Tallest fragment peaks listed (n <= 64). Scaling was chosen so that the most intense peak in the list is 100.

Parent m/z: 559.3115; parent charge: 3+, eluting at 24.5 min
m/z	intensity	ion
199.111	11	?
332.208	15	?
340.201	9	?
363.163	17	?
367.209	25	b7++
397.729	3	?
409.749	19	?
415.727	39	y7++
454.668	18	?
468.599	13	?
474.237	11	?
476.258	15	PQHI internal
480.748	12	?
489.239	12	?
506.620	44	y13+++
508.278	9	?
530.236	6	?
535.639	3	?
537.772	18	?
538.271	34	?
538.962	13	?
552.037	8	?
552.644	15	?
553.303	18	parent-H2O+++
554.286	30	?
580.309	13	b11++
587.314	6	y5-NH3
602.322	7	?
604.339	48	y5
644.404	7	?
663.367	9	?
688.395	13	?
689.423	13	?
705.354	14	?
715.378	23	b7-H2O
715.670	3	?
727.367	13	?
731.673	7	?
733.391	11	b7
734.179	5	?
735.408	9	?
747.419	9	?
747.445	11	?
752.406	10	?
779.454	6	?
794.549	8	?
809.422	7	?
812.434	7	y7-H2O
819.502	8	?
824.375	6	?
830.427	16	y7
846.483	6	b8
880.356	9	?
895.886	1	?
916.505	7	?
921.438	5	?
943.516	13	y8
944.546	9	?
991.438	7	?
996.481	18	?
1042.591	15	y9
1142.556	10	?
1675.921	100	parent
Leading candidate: ASPQHIVLPESVDKR
How sure: 0.90
Mods: none
Theoretical neutral mass: 1674.9053 Da
Protein: Phosphate acetyltransferase (CHLRE_17g699000v5, A0A2K3CNT9)
Protein's organism: Chlamydomonas reinhardtii
Residues whose order the peaks leave open: A1-S2, P3-I6, P9-E10, V12-R15

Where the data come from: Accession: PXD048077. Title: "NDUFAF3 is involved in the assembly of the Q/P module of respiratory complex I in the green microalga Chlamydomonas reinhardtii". The sample comes from Chlamydomonas reinhardtii. Proteolytic enzyme: trypsin. Instrument: Q Exactive.